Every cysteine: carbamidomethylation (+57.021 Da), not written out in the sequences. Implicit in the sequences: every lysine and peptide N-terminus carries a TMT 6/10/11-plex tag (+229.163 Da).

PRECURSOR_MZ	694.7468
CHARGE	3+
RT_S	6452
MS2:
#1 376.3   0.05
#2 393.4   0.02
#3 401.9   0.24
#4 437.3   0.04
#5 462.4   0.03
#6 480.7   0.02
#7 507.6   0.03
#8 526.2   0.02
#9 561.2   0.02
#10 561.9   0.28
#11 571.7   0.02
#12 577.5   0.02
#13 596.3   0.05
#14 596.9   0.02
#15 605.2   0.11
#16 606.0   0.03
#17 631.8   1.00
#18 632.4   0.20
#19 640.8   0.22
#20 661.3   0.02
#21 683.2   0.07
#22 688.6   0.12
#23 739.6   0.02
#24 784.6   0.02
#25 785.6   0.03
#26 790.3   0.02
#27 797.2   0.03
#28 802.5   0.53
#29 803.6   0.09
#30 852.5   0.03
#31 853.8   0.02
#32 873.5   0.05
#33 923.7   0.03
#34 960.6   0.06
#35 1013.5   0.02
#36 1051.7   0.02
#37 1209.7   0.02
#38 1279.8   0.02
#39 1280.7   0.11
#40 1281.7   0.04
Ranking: {"LLSPVIAQASAPQSNK": 0.99}
Share of listed intensity explained: 81% | Bond coverage: 8 of 15 | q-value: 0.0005 | Protein: Nuclear pore complex protein Nup93 (NUP93, A0A671V5B0) | Residues: 646-661
Identified fragments: 631.8: b11-H2O 2+; 802.5: y5; 561.9: b9 2+; 401.9: y5 2+; 640.8: b11 2+; 1280.7: b11; 605.2: b10 2+; 803.6: y5 13C; 960.6: y7; 873.5: y6; 596.3: b10-H2O 2+; 376.3: y1; 437.3: y6 2+; 1281.7: b11 13C; 797.2: b14 2+; 852.5: b6; 923.7: b7; 1013.5: y8-H2O; 1051.7: b8; 480.7: y7 2+; 1209.7: b10

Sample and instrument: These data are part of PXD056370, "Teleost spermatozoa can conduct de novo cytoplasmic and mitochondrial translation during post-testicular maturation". Species: Sparus aurata. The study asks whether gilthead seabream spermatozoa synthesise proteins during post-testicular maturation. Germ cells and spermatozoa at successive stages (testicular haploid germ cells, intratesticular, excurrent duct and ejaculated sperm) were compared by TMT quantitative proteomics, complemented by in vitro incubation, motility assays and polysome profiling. enzyme=trypsin. The data were collected using CID fragmentation. Fragment m/z values are accurate only to about 0.5.